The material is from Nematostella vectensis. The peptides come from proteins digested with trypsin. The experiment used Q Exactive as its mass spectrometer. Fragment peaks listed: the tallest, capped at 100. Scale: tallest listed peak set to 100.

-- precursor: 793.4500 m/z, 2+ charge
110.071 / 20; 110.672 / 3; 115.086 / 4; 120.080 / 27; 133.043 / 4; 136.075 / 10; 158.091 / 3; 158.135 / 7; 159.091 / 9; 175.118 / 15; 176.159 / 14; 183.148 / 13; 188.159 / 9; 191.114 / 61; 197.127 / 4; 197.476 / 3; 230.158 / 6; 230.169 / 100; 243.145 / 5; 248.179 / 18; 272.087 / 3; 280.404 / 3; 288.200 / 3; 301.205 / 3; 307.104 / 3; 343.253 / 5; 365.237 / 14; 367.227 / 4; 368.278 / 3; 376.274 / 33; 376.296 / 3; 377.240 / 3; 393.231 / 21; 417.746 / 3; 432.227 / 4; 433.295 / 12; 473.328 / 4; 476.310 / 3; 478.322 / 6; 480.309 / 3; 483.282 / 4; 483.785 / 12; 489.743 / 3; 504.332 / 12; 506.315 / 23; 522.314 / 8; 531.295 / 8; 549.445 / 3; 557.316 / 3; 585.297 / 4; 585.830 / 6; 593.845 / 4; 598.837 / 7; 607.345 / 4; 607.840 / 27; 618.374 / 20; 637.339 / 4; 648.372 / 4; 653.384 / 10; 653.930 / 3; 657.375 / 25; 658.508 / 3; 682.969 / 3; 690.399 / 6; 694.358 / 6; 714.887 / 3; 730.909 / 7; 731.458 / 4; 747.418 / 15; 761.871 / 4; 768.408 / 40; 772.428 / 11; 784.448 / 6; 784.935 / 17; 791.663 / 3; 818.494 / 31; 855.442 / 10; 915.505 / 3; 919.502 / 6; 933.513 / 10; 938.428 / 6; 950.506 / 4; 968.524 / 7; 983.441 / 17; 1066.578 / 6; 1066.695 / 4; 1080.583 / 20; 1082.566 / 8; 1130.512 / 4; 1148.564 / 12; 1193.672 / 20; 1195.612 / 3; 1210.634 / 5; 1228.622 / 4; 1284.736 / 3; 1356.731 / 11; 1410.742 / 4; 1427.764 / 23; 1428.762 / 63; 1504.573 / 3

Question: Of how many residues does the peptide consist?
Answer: 9 residues in total.

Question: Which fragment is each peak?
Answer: imm(F) at 120.080; imm(Y) at 136.075; cleaved tag at 230.169; a1 at 365.237; y1 at 376.274; b1 at 393.231; a2 at 478.322; y2 at 504.332; b2 at 506.315; y3 at 618.374; b3 at 653.384; y4 at 731.458; b4 at 768.408; precursor-18^2 at 784.448; precursor-17^2 at 784.935; y5 at 818.494; b5 at 855.442; y6-18 at 915.505; y6 at 933.513; b6-18 at 950.506; b6 at 968.524; y7 at 1080.583; b7 at 1082.566; y8 at 1193.672; b8 at 1210.634

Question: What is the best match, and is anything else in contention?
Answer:
1. [+229.1629]-YLFDSINQK[+229.1629] (secure, 99%)

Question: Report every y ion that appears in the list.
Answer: y1, y2, y3, y4, y5, y6, y7 and y8.

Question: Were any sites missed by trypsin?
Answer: No.

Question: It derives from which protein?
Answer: AAA+ ATPase domain-containing protein (NEMVEDRAFT_v1g244806, A7SF03), residues 970 to 978.

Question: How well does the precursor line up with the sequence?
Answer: Using the theoretical m/z of 793.4531, one obtains an error of -4.0 ppm.